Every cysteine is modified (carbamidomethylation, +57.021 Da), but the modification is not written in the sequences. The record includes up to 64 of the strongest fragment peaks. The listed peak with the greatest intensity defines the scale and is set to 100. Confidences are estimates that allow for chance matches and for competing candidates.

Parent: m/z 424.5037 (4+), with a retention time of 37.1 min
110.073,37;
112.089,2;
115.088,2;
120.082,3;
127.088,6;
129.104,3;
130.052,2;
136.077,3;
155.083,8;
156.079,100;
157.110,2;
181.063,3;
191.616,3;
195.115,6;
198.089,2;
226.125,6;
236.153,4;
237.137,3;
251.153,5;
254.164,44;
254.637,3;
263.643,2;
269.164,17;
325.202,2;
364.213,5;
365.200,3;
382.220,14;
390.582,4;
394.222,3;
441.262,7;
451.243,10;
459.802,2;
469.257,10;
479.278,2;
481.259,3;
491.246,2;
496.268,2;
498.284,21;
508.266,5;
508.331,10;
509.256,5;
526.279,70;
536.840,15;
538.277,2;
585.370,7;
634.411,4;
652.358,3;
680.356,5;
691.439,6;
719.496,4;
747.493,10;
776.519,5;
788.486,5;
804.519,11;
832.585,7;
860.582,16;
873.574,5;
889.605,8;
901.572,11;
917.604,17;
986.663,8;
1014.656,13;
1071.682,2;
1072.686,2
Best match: RPQSGPGPARPVLLLH
Confidence in the match: 99%
Modifications: none
Elemental formula: C76H127N25O19
Calculated monoisotopic mass: 1693.9740 Da
Precursor mass error: +6.9 ppm
Source protein: Interleukin-17 receptor E (IL17RE, Q8NFR9)
Protein positions: 479-494
Organism: Homo sapiens
Measured neutral mass: 1693.986 Da
Order not fixed by the main ion series: R1-P2, A9-L14
Interpreted peaks: immonium H 110.073; immonium R-NH3 112.089; internal-GP-CO 127.088; internal-GP 155.083; y1 156.079; b3 2+ 191.616; b4-H2O 2+ 226.125; b2-H2O 236.153; b2-NH3 237.137; y2-H2O 251.153; b2 254.164; b5-H2O 2+ 254.637; b5 2+ 263.643; y2 269.164; internal-PAR 325.202; b3-H2O 364.213; b3-NH3 365.200; b3 382.220; y11 3+ 390.582; a4 441.262; b4-H2O 451.243; y8 2+ 459.802; b4 469.257; internal-PGPAR 479.278; a5 498.284; b5-H2O 508.266; y9 2+ 508.331; b5-NH3 509.256; b5 526.279; y10 2+ 536.840; y11 2+ 585.370; internal-PARPVL 634.411; a7 652.358; b7 680.356; y8-NH3 901.572

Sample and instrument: Sample source (organism): Homo sapiens. Peptides were fragmented with HCD.